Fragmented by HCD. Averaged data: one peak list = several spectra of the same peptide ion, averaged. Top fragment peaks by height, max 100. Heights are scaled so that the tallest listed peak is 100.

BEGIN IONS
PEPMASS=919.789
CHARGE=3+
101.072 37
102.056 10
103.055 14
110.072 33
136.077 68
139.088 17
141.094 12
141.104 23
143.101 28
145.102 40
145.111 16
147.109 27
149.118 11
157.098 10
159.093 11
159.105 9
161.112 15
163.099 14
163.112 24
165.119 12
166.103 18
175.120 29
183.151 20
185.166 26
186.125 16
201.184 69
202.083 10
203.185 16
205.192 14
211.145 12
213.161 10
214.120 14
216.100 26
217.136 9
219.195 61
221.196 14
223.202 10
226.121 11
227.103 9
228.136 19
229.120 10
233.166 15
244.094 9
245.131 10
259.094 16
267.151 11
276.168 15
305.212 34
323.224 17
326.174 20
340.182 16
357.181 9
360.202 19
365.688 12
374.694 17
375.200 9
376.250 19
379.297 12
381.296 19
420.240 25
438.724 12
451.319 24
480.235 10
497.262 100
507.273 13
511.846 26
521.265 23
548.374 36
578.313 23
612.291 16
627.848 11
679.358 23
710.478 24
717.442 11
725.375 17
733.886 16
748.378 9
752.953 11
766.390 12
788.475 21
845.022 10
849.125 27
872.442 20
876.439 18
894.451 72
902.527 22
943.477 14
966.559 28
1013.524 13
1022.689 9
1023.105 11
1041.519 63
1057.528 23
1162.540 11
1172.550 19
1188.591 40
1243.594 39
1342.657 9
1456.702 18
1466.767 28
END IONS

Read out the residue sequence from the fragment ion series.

Given a precursor m/z of 919.789 and a charge of 3+, the neutral mass equals 2756.345 Da.

y ladder from the C-terminus, baseline water + proton = 19.018:
y1 175.120: +156.102 = R
y3 360.202: +185.082 = a gap that may be A + N, or G + Q (this step gives no order)
y4 497.262: +137.060 = H
y5 612.291: +115.029 = D
y6 725.375: +113.084 = L/I
y7 872.442: +147.067 = F
y8 943.477: +71.035 = A
y9 1057.528: +114.051 = N
y10 1172.550: +115.022 = D
y11 1243.594: +71.044 = A
y12 1342.657: +99.063 = V
y13 1456.702: +114.045 = N
Going from the last y ion to the whole peptide (MH+): 1300.65 = residues left unassigned

b ladder (N-terminus first), start = proton (1.007):
b1 420.240: +419.233 = D with the terminal +304.21
b2 507.273: +87.033 = S
b3 578.313: +71.040 = A
b4 679.358: +101.045 = T
b5 766.390: +87.032 = S
b6 894.451: +128.061 = Q
b7 1041.519: +147.068 = F
b8 1188.591: +147.072 = F

Given the precursor mass, the b ion at 1188.591 and the y ion at 1456.702 break bonds that are 113.07 apart: L/I

The steps fix [+304.2054]-DSATSQFFLNVADNAFLDH[gap 185.082]R, where a mass stands for residues that they leave open. I and L are not distinguished.

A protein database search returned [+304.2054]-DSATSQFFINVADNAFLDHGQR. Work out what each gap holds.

185.082 Da is GQ, whose residues add up to 185.080.
The peptide's calculated mass is 2756.346 Da.

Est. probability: 99%
Annotated peaks: 175.120 [y(1)+], 360.202 [y(3)+], 497.262 [y(4)+], 612.291 [y(5)+], 725.375 [y(6)+], 872.442 [y(7)+], 943.477 [y(8)+], 1057.528 [y(9)+], 1172.550 [y(10)+], 1243.594 [y(11)+], 1342.657 [y(12)+], 1456.702 [y(13)+], 420.240 [b(1)+], 507.273 [b(2)+], 578.313 [b(3)+], 679.358 [b(4)+], 766.390 [b(5)+], 894.451 [b(6)+], 1041.519 [b(7)+], 1188.591 [b(8)+], 480.235 [y(4)-NH3+], 748.378 [b(5)-H2O+], 876.439 [b(6)-H2O+], 1013.524 [a(7)+], 375.200 [internal-FIN], 101.072 [Imm-Q], 110.072 [Imm-H], 305.212 [cleaved tag]